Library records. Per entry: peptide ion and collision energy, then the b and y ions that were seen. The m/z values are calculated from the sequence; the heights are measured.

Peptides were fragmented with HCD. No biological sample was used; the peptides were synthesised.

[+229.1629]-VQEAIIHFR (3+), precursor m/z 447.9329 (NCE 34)
175.119: 22.0% y1
230.127: 33.0% y3++
286.669: 14.0% y4++
322.187: 28.0% y2
329.239: 25.0% b1
343.211: 3.0% y5++
378.729: 2.0% y6++
457.297: 47.0% b2
459.246: 86.0% y3
572.330: 91.0% y4
586.340: 100.0% b3
657.377: 97.0% b4
685.414: 32.0% y5
756.452: 10.0% y6
770.461: 31.0% b5
883.545: 4.0% b6
885.494: 3.0% y7

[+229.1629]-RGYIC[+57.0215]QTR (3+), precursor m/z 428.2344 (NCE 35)
175.119: 83.0% y1
193.639: 10.0% b1++
222.150: 9.0% b2++
276.167: 20.0% y2
282.632: 11.0% y4++
303.682: 13.0% b3++
339.174: 4.0% y5++
360.224: 13.0% b4++
404.225: 30.0% y3
440.239: 36.0% b5++
504.268: 22.0% b6++
554.792: 17.0% b7++
564.256: 100.0% y4
677.340: 18.0% y5
840.403: 7.0% y6
897.425: 7.0% y7

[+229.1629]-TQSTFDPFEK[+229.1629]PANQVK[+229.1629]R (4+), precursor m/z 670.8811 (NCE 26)
466.970: 3.0% y8+++
591.358: 100.0% y11+++
647.356: 1.0% b4
886.533: 1.0% y11++
909.452: 24.0% b6

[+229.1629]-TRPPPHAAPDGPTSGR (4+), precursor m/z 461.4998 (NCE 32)
175.119: 9.0% y1
232.140: 7.0% y2
244.163: 4.0% b2++
259.140: 14.0% y5++
287.651: 2.0% y6++
305.850: 32.0% b6+++
319.172: 21.0% y3
329.529: 22.0% b7+++
353.208: 7.0% b8+++
389.742: 16.0% b5++
393.691: 25.0% y8++
420.220: 33.0% y4
423.902: 4.0% b10+++
442.909: 3.0% b11+++
458.272: 94.0% b6++
493.790: 70.0% b7++
517.273: 16.0% y5
529.309: 100.0% b8++
574.294: 43.0% y6
663.859: 24.0% b11++
689.321: 24.0% y7
786.374: 13.0% y8

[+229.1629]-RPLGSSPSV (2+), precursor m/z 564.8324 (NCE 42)
118.086: 13.0% y1
205.118: 51.0% y2
302.171: 100.0% y3
327.218: 18.0% b4++
370.734: 29.0% b5++
386.271: 60.0% b1
389.203: 10.0% y4
414.250: 65.0% b6++
462.777: 25.0% b7++
506.293: 50.0% b8++
596.408: 6.0% b3
653.430: 13.0% b4
740.462: 17.0% b5
743.393: 10.0% y8
827.494: 44.0% b6
924.546: 3.0% b7
1011.578: 7.0% b8

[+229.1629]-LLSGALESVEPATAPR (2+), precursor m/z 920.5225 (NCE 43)
175.119: 18.0% y1
272.172: 32.0% y2
343.209: 15.0% y3
343.254: 100.0% b1
444.257: 7.0% y4
456.338: 38.0% b2
515.294: 3.0% y5
543.370: 20.0% b3
600.392: 22.0% b4
612.346: 89.0% y6
671.429: 49.0% b5
741.389: 5.0% y7
784.513: 22.0% b6
840.457: 5.0% y8
913.556: 21.0% b7
927.489: 19.0% y9
1000.588: 18.0% b8
1056.532: 6.0% y10
1099.656: 4.0% b9
1169.616: 5.0% y11
1228.699: 9.0% b10
1240.653: 3.0% y12
1297.675: 6.0% y13
1384.707: 15.0% y14
1497.791: 8.0% y15
1665.926: 2.0% b15

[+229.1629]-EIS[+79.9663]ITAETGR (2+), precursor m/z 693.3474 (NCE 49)
175.119: 88.0% y1
232.140: 25.0% y2
333.188: 38.0% y3
359.213: 100.0% b1
462.231: 8.0% y4
472.297: 29.0% b2
533.268: 7.0% y5
634.315: 5.0% y6
747.400: 4.0% y7

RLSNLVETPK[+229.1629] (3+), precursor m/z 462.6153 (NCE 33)
237.168: 39.0% y2++
287.692: 4.0% y3++
292.679: 2.0% b5++
342.214: 2.0% b6++
357.224: 1.0% b3
376.276: 34.0% y1
457.259: 1.0% b8++
471.267: 43.0% b4
473.328: 100.0% y2
574.376: 14.0% y3
584.352: 76.0% b5
683.420: 23.0% b6
703.419: 22.0% y4
802.487: 1.0% y5
812.462: 23.0% b7
913.510: 3.0% b8

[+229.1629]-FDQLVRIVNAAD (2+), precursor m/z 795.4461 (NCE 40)
134.045: 7.0% y1
205.082: 5.0% y2
276.119: 6.0% y3
377.239: 30.0% b1
492.266: 94.0% b2
494.793: 46.0% b6++
551.335: 8.0% b7++
600.869: 11.0% b8++
620.324: 69.0% b3
657.890: 81.0% b9++
693.409: 26.0% b10++
728.927: 10.0% b11++
733.408: 100.0% b4
758.416: 15.0% y7
832.477: 38.0% b5
857.484: 11.0% y8
970.568: 14.0% y9
1098.627: 60.0% y10
1213.654: 22.0% y11